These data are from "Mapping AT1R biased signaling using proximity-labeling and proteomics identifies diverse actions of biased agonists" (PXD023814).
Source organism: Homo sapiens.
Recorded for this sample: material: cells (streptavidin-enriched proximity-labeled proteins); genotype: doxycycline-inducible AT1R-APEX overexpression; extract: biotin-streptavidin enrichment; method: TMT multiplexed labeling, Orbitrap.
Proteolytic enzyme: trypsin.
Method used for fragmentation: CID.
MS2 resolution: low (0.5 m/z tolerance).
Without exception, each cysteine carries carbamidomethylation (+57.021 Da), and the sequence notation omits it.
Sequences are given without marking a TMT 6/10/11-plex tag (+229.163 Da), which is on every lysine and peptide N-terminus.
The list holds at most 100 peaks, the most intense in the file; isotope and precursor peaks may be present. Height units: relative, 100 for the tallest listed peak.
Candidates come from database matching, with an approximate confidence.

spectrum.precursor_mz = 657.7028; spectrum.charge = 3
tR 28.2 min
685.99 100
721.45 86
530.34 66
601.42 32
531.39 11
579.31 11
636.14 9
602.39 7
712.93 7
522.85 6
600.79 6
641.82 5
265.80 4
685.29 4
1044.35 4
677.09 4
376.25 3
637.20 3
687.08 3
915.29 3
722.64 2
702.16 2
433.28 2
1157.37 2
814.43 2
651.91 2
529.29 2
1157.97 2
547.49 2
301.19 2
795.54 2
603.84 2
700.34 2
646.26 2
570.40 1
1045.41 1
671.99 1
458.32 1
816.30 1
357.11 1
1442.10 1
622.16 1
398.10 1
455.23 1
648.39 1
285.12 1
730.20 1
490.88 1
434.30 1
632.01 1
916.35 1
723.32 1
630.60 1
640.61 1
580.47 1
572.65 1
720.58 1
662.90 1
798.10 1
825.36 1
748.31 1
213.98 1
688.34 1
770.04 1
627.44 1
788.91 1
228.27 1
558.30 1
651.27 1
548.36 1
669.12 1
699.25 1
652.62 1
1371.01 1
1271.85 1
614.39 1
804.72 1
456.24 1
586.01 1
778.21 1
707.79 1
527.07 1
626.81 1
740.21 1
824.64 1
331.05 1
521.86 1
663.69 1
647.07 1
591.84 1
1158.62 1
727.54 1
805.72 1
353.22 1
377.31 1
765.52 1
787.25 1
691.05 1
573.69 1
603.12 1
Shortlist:
  NSGDVNVEINVAPGK	near certain
Mods: only the fixed ones
Molecular formula: C79[13C]8H145N21[15N]2O28
Precursor error: +1.4 ppm
Share of listed intensity explained: 79%
Bond coverage: 9 of 14
From protein: Keratin, type I cytoskeletal 9 (KRT9, P35527)
Protein positions: 303-317
Neutral mass: 1970.087 Da
Peaks accounted for: y(3)++ = 265.80, y(1) = 376.25, y(1) 13C = 377.31, y(2) = 433.28, y(2) 13C = 434.30, b(8)++ = 522.85, y(3) = 530.34, y(3) 13C = 531.39, b(9)++ = 579.31, y(4) = 601.42, y(4) 13C = 602.39, b(10)++ = 636.14, precursor-H2O+++ = 651.91, b(11)++ = 685.99, b(5) = 702.16, b(12)++ = 721.45, b(7) = 915.29, b(7) 13C = 916.35, b(8) = 1044.35, b(8) 13C = 1045.41, b(9) = 1157.37